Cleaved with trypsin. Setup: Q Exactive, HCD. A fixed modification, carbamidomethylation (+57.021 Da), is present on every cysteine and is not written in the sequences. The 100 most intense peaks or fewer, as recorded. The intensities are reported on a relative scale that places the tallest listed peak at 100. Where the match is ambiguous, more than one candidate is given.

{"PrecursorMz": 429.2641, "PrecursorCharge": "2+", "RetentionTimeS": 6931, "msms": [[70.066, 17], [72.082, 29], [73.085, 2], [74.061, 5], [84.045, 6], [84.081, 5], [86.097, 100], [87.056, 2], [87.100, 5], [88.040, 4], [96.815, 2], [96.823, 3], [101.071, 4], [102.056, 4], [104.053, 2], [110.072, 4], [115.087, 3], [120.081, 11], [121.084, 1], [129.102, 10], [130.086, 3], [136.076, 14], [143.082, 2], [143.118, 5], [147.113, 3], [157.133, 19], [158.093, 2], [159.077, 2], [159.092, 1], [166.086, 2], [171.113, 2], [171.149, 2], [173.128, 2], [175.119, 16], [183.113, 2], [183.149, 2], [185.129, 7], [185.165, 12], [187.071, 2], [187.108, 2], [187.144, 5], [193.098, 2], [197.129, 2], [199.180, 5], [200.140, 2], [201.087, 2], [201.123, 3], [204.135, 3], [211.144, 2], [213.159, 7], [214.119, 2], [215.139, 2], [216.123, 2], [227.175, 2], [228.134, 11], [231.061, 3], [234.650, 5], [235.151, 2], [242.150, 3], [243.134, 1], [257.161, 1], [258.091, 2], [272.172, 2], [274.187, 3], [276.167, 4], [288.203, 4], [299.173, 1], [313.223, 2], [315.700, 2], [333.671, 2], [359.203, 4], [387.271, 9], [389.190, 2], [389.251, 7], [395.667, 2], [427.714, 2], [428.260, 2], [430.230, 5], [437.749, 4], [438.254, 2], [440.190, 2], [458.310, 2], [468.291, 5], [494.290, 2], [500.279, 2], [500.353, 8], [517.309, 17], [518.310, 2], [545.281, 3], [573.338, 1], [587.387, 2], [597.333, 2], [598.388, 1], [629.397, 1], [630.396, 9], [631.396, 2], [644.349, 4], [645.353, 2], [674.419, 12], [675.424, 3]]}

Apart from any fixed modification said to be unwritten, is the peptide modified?
The answer is no.

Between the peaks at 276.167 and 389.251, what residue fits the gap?
They sit 113.084 apart, and that matches leucine or isoleucine (L/I) (residue mass 113.084).

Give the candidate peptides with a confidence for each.
GGLLQLTR
Certainty: almost certain

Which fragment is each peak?
y1 = 175.119 | y2 = 276.167 | y3 = 389.251 | y4 = 517.309 | y5 = 630.396 | y5²⁺ = 315.700 | b3 = 228.134 | y1-NH3 = 158.093 | y4-NH3 = 500.279 | a2 = 87.056 | a3 = 200.140 | immonium T = 74.061 | immonium Q-NH3 = 84.045 | immonium L/I = 86.097 | immonium Q = 101.071 | immonium L/I 13C = 87.100 | y4 13C = 518.310 | y5 13C = 631.396